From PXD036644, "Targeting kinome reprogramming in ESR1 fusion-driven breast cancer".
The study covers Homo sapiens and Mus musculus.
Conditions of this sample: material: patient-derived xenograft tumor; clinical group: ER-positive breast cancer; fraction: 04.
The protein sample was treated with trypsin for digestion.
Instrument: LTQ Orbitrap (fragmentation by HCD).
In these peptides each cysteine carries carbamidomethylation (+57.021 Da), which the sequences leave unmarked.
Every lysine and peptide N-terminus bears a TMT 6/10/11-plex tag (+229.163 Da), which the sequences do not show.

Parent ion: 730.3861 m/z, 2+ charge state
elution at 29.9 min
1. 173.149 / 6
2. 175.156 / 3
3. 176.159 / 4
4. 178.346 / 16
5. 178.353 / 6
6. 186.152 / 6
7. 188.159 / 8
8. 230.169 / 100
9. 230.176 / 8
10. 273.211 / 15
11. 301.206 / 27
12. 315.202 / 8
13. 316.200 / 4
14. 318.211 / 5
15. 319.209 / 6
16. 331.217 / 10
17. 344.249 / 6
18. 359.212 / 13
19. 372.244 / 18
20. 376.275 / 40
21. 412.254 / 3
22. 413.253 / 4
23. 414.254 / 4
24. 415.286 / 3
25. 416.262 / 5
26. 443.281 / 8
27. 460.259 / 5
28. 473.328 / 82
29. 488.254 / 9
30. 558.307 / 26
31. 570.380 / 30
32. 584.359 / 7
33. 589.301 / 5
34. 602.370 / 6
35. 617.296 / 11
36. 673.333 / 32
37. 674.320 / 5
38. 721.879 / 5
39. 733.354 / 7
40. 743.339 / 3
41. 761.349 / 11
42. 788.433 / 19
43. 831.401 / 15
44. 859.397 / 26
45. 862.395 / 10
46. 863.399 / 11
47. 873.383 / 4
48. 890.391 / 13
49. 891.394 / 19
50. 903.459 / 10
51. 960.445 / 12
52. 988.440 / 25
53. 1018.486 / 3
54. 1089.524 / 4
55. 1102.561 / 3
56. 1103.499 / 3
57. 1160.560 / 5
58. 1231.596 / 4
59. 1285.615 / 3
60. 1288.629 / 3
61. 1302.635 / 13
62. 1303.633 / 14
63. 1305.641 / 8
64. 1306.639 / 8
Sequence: EEEGSEPPK
Confidence in the match: very high
Elemental formula: C57[13C]8H104N12[15N]2O23
Theoretical neutral mass: 1458.7608 Da
Precursor mass error: -2.1 ppm
Explained intensity: 44%
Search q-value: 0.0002
Protein match: Peptidyl-prolyl cis-trans isomerase E (PPIE, Q9UNP9)
Protein positions: 115-123
Organism: Homo sapiens
Ion assignments:
1. 173.149 / 6 unknown
2. 175.156 / 3 unknown
3. 176.159 / 4 unknown
4. 178.346 / 16 unknown
5. 178.353 / 6 unknown
6. 186.152 / 6 unknown
7. 188.159 / 8 unknown
8. 230.169 / 100 whole tag
9. 230.176 / 8 unknown
10. 273.211 / 15 unknown
11. 301.206 / 27 unknown
12. 315.202 / 8 unknown
13. 316.200 / 4 unknown
14. 318.211 / 5 unknown
15. 319.209 / 6 unknown
16. 331.217 / 10 a1
17. 344.249 / 6 unknown
18. 359.212 / 13 b1
19. 372.244 / 18 unknown
20. 376.275 / 40 y1
21. 412.254 / 3 unknown
22. 413.253 / 4 unknown
23. 414.254 / 4 unknown
24. 415.286 / 3 unknown
25. 416.262 / 5 unknown
26. 443.281 / 8 unknown
27. 460.259 / 5 a2
28. 473.328 / 82 y2
29. 488.254 / 9 b2
30. 558.307 / 26 unknown
31. 570.380 / 30 y3
32. 584.359 / 7 unknown
33. 589.301 / 5 a3
34. 602.370 / 6 unknown
35. 617.296 / 11 b3
36. 673.333 / 32 unknown
37. 674.320 / 5 b4
38. 721.879 / 5 precursor-NH3(2+)
39. 733.354 / 7 a5
40. 743.339 / 3 b5-H2O
41. 761.349 / 11 b5
42. 788.433 / 19 unknown
43. 831.401 / 15 unknown
44. 859.397 / 26 unknown
45. 862.395 / 10 a6
46. 863.399 / 11 unknown
47. 873.383 / 4 unknown
48. 890.391 / 13 b6
49. 891.394 / 19 unknown
50. 903.459 / 10 unknown
51. 960.445 / 12 unknown
52. 988.440 / 25 unknown
53. 1018.486 / 3 unknown
54. 1089.524 / 4 unknown
55. 1102.561 / 3 unknown
56. 1103.499 / 3 unknown
57. 1160.560 / 5 unknown
58. 1231.596 / 4 unknown
59. 1285.615 / 3 unknown
60. 1288.629 / 3 unknown
61. 1302.635 / 13 unknown
62. 1303.633 / 14 unknown
63. 1305.641 / 8 unknown
64. 1306.639 / 8 unknown
Looks chimeric with: AAADDGEEPK [z=2] - 372.244 = b2 | 443.281 = b3 | 558.307 = b4 | 602.370 = y3 | 673.333 = b5 | 788.433 = y5 | 859.397 = b7 | 903.459 = y6 | 988.440 = b8 | 1018.486 = y7 | 1089.524 = y8 | 1160.560 = y9